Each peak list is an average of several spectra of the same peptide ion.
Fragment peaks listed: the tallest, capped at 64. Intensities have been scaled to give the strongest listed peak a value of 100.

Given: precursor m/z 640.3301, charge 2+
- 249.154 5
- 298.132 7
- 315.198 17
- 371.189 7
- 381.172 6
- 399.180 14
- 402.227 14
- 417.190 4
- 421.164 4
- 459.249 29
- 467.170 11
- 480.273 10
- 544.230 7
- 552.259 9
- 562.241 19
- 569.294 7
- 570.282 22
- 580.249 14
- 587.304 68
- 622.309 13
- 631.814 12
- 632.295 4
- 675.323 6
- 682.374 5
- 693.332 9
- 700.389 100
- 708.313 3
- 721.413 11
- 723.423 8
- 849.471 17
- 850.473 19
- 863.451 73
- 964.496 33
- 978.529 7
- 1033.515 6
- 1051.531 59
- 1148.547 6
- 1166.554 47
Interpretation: IDSTYIQGSPAK
Probability: 0.99
Other contenders: none
Cleavages seen: 9 of 11
Stretches of unproven order: P10-K12
Peak identities:
m/z 298.132: b3-H2O
m/z 315.198: y3
m/z 399.180: b4-H2O
m/z 402.227: y4
m/z 417.190: b4
m/z 459.249: y5
m/z 467.170: int DSTY
m/z 552.259: a5
m/z 562.241: b5-H2O
m/z 569.294: y6-H2O
m/z 570.282: y6-NH3
m/z 580.249: b5
m/z 587.304: y6
m/z 631.814: precursor-NH3(2+)
m/z 675.323: b6-H2O
m/z 682.374: y7-H2O
m/z 693.332: b6
m/z 700.389: y7
m/z 863.451: y8
m/z 964.496: y9
m/z 1033.515: y10-H2O
m/z 1051.531: y10
m/z 1148.547: y11-H2O
m/z 1166.554: y11

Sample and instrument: Organism(s): Zea mays. Fragmentation was carried out by CID.